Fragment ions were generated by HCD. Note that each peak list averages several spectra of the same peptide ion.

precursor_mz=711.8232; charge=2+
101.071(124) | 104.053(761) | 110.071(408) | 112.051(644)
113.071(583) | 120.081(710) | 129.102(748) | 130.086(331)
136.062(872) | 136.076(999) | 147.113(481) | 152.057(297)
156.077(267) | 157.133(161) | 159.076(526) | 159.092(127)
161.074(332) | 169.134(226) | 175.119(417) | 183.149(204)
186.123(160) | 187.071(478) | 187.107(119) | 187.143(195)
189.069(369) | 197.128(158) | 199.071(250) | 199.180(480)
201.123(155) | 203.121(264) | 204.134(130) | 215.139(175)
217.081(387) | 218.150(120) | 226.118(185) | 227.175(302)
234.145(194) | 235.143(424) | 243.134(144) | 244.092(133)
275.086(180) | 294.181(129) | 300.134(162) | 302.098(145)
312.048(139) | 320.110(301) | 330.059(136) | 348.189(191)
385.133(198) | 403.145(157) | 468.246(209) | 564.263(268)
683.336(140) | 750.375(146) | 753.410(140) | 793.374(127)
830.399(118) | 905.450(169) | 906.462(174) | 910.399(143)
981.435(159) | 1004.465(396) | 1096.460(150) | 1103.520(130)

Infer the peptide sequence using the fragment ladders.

For precursor m/z 711.8232 and charge 2+: neutral mass 1421.632 Da.

Start at 19.018 (water plus a proton) and follow the y series from the C-terminus:
y1 147.113: +128.095 = K
y2 294.181: +147.068 = F
y4 468.246: +174.065 = a gap consistent with A + C, or S + S
y6 683.336: +215.090 = a gap consistent with N + T, or Q + S
y7 830.399: +147.063 = F
y9 1004.465: +174.066 = a gap consistent with A + C, or S + S
How far from the last y ion to MH+? 418.17 = an unassigned stretch

b fragments, read from the N-terminus, starting with one proton (1.007):
b2 189.069: +188.062 = a gap consistent with G + M, or S + T
b3 320.110: +131.041 = M

Joining the ladders at b 320.110 and y 1004.465: 99.07 = V

From these steps alone: [188.062]MV[174.066]F[215.090][174.065]FK.

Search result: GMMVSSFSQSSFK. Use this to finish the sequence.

188.062 = GM (calculated 188.062)
174.066 = SS (calculated 174.064)
215.090 = SQ (calculated 215.091)
174.065 = SS (calculated 174.064)
Whole peptide: calculated 1421.632 Da, measured 1421.632.

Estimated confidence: 99%
Peak labels: [(147.113, "y1"), (294.181, "y2"), (468.246, "y4"), (683.336, "y6"), (830.399, "y7"), (1004.465, "y9"), (189.069, "b2"), (320.110, "b3"), (129.102, "y1-H2O"), (130.086, "y1-NH3"), (302.098, "b3-H2O"), (161.074, "a2"), (101.071, "imm Q"), (104.053, "imm M"), (120.081, "imm F")]